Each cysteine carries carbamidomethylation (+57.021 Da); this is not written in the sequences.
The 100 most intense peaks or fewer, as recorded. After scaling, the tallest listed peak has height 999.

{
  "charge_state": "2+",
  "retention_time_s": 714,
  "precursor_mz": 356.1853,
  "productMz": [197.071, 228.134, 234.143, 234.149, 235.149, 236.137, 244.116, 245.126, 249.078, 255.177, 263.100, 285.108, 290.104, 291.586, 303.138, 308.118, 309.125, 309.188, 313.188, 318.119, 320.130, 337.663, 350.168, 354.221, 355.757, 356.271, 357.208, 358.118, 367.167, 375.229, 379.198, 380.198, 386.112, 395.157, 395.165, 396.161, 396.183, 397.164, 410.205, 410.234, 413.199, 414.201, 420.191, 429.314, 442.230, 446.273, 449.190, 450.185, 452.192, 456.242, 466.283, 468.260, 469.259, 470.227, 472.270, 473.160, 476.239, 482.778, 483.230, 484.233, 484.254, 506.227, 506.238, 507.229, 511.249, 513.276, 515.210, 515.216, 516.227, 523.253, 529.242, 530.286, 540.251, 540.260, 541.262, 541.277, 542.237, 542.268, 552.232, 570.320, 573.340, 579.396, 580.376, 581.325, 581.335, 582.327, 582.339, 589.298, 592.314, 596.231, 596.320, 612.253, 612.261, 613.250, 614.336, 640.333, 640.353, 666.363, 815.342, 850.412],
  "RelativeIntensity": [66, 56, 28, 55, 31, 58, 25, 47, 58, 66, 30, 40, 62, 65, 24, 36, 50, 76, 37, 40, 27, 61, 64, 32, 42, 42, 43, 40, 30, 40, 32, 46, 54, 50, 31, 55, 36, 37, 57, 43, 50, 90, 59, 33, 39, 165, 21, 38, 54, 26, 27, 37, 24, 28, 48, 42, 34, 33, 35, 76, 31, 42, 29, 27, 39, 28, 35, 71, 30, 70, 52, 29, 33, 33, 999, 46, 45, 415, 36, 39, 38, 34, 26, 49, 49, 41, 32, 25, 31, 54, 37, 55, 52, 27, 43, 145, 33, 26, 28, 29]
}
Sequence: AVGYSSK [probable]
Modifications: none; Chemical formula: C31H50N8O11; Calculated mass: 710.3599 Da; Matched intensity: 32%; Protein match: Peptidase C39-like domain-containing protein (NEF87_000161, A0ABY6HMT6); Position in protein: 76-82; Neutral mass: 710.356 Da
Peak assignments: 234.143 y2+; 484.233 y4+; 541.262 y5+; 640.333 y6+; 228.134 b3+; 523.253 y5-H2O+; 395.157 int GYSS; 542.268 y5+ M+1

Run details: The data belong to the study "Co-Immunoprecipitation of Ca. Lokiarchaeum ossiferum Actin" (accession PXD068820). organism=Candidatus Lokiarchaeum ossiferum. Sample conditions: material: formaldehyde-crosslinked cell lysate; treatment: anti-Lokiactin antibody pull-down; extract: immunoprecipitation, on-bead digest. Peptides were produced with trypsin as the protease. Instrument of acquisition: timsTOF HT.